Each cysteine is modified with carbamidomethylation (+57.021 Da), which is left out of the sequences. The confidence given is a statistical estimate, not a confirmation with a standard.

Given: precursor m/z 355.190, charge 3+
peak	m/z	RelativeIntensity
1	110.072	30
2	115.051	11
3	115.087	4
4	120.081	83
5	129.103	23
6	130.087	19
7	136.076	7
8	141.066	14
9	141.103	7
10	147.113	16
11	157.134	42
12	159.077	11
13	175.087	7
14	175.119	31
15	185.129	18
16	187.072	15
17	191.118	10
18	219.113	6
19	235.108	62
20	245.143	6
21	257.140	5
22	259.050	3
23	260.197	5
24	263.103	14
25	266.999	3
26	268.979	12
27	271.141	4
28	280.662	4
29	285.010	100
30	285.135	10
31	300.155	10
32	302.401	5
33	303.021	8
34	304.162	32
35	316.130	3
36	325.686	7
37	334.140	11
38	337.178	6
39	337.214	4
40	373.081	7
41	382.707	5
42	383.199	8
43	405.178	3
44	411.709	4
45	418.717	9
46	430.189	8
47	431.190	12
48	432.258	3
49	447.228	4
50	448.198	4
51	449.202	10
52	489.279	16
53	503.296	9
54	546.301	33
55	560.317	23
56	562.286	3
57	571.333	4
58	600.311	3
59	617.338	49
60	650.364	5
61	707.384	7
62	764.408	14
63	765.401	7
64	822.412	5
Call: LADFAK[GG]ER
Probability: 99%
Elemental formula: C46H74N14O15
Theoretical neutral mass: 1062.5458 Da
Backbone bonds with an ion: 6 of 7
Protein: Adenylosuccinate lyase (ADSL, P30566)
Protein positions: 142-149
Species: Homo sapiens
Order not shown by the fragments: L1-A2
Fragment annotation: {"immonium F": 120.081, "a2": 157.134, "y1": 175.119, "b2": 185.129, "b3": 300.155, "y2": 304.162, "internal ADF": 334.140, "y5^2": 382.707, "internal ADFA": 405.178, "b4": 447.228, "y3": 546.301, "y4-NH3": 600.311, "y4": 617.338, "y5": 764.408}

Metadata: Source species: Homo sapiens. Recorded for this sample: strain: U2OS; material: cells; treatment: MG132 (proteasome inhibitor); dose: 10 µM; time: 4 h; medium: DMEM with 10% fetal bovine serum; extract: diGly (K-ε-GG) antibody enrichment; fraction: pool P1. Digest: trypsin. Acquired on Q Exactive with HCD.